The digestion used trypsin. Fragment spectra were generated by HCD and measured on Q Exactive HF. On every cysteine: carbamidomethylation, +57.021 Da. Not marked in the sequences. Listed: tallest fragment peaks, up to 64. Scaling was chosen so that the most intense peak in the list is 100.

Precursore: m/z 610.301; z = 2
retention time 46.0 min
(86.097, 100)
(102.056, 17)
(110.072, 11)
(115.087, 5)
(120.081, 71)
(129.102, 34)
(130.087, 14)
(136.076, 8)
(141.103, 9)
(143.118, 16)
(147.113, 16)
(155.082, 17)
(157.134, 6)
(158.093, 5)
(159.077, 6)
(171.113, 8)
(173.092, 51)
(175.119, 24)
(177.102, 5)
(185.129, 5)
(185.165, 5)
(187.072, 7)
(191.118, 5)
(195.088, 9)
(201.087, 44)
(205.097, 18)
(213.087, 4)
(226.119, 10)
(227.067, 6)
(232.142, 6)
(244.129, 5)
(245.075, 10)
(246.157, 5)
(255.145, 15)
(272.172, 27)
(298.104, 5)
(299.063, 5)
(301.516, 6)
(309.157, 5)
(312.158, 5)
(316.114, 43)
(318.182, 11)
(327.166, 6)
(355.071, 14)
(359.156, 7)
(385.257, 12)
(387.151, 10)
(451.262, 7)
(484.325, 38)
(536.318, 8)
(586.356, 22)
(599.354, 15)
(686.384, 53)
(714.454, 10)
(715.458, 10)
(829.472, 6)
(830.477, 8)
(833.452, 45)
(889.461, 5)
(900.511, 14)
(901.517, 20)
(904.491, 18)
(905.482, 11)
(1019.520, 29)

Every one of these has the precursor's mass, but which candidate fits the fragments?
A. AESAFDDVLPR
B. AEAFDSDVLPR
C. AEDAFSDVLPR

The answer is AEDAFSDVLPR, option C.

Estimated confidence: 99%
What each peak is: 86.097 = Imm-L/I, 102.056 = Imm-E, 120.081 = Imm-F, 158.093 = y1-NH3, 159.077 = int DA-CO, 173.092 = a2, 175.119 = y1, 187.072 = int DA, 201.087 = b2, 227.067 = int ED-H2O, 245.075 = int ED, 255.145 = y2-NH3, 272.172 = y2, 298.104 = b3-H2O, 316.114 = b3, 359.156 = a4, 385.257 = y3, 387.151 = b4, 484.325 = y4, 599.354 = y5, 686.384 = y6, 833.452 = y7, 904.491 = y8, 1019.520 = y9